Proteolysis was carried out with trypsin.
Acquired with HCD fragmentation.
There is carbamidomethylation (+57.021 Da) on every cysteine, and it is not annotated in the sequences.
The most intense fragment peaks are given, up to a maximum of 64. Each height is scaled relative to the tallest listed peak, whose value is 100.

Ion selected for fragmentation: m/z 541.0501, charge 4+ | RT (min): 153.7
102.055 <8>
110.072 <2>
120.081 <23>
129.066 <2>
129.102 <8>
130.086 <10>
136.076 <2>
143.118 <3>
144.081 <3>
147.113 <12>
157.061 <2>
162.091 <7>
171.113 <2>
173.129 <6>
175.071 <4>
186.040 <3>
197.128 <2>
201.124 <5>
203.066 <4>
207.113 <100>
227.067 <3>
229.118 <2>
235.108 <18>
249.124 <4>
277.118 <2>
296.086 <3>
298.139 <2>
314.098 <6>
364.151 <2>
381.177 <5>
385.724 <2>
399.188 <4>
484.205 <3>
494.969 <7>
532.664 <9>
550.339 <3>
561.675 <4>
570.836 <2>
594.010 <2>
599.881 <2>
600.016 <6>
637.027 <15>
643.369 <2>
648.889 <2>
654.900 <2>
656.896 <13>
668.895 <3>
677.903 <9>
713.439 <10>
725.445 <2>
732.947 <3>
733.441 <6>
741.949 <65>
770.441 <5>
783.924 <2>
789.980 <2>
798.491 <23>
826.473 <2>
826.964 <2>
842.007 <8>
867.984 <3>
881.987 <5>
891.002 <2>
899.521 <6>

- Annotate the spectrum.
  y1 147.113; y9²⁺ 550.339; y10²⁺ 599.881; y11²⁺ 656.896; y12²⁺ 713.439; y13²⁺ 741.949; y13³⁺ 494.969; y14²⁺ 798.491; y14³⁺ 532.664; y15²⁺ 842.007; y15³⁺ 561.675; y16²⁺ 899.521; y16³⁺ 600.016; b2 235.108; b3 364.151; y1-H2O 129.102; y1-NH3 130.086; y13-H2O²⁺ 732.947; y13-NH3²⁺ 733.441; y14-NH3²⁺ 789.980; y16-NH3²⁺ 891.002; a2 207.113; internal-LG-CO 143.118; internal-LG 171.113; internal-SL-CO 173.129; internal-N[+0.9840]S-CO 175.071; internal-VP 197.128; internal-SL 201.124; internal-N[+0.9840]S 203.066; internal-FE-CO 249.124; internal-FE 277.118; immonium E 102.055; immonium F 120.081

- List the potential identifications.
  SFEN[+0.9840]SLGINVPRSRFLPVK - 99%